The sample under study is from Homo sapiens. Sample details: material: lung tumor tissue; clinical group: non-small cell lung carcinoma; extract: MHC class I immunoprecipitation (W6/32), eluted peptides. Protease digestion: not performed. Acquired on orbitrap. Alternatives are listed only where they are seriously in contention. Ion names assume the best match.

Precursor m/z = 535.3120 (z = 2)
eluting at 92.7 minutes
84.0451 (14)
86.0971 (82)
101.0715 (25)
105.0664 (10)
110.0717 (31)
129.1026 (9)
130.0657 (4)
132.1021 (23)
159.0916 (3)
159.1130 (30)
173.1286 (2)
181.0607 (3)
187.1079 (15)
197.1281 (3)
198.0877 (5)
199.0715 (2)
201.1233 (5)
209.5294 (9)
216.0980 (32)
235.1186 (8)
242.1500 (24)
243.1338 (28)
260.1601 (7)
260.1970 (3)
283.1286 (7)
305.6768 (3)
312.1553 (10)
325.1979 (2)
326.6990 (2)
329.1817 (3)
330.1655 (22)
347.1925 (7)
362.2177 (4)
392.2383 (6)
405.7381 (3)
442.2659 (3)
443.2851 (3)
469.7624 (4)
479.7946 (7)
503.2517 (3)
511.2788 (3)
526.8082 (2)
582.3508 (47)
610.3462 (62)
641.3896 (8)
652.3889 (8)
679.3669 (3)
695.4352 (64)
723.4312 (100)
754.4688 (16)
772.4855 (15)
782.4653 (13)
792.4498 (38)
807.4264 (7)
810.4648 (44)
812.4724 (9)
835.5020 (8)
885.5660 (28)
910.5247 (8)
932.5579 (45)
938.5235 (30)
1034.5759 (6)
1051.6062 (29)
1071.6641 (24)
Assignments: 132.1021 [y_1], 260.1601 [y_2], 347.1925 [y_3], 325.1979 [b_3], 511.2788 [b_4], 610.3462 [b_5], 305.6768 [b_5++], 723.4312 [b_6], 362.2177 [b_6++], 810.4648 [b_7], 405.7381 [b_7++], 938.5235 [b_8], 469.7624 [b_8++], 242.1500 [y_2-H2O], 243.1338 [y_2-NH3], 329.1817 [y_3-H2O], 330.1655 [y_3-NH3], 442.2659 [y_4-H2O], 792.4498 [b_7-H2O], 582.3508 [a_5], 695.4352 [a_6], 782.4653 [a_7], 910.5247 [a_8], 173.1286 [internal LS-CO], 198.0877 [internal SQ-H2O], 201.1233 [internal LS], 216.0980 [internal SQ], 652.3889 [internal PRWVL], 84.0451 [immonium Q-NH3], 86.0971 [immonium L/I], 101.0715 [immonium Q], 159.0916 [immonium W]
Putative peptide: APRWVLSQL (confident, 99%)
Monoisotopic mass: 1068.6080 Da; Matched intensity: 66%; Bonds covered: 6 of 8; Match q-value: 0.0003; Neutral mass: 1068.609 Da; Residues whose order the peaks leave open: A1-R3